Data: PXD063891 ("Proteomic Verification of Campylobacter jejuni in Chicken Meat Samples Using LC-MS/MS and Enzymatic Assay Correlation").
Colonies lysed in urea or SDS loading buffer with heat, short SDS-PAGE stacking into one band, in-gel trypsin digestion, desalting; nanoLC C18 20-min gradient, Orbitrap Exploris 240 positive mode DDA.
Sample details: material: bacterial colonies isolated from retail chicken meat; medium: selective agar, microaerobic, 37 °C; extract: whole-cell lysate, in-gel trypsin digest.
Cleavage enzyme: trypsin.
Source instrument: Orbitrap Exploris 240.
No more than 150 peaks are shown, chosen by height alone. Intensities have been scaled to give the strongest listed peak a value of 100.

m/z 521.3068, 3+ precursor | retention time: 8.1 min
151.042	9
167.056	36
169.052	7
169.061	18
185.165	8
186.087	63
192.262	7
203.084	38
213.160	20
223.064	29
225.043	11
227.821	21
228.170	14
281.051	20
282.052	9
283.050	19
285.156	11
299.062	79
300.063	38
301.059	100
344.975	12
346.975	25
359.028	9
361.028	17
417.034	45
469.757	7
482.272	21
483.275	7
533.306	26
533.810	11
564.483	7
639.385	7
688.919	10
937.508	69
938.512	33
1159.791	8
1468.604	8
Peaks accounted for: 169.061 = b2-NH3, 186.087 = b2, 285.156 = b3, 482.272 = y4, 483.275 = y4 13C, 533.306 = y10++, 533.810 = y10++ 13C, 639.385 = y12++, 688.919 = y13++, 937.508 = y9, 938.512 = y9 13C
What it could be:
1) GQVIVKPGSITPHTK (90%)
Calculated monoisotopic mass: 1560.8988 Da
Mass error: -0.1 ppm
Order taken from the database: G1-Q2, I4-V5, P7-T11, P12-K15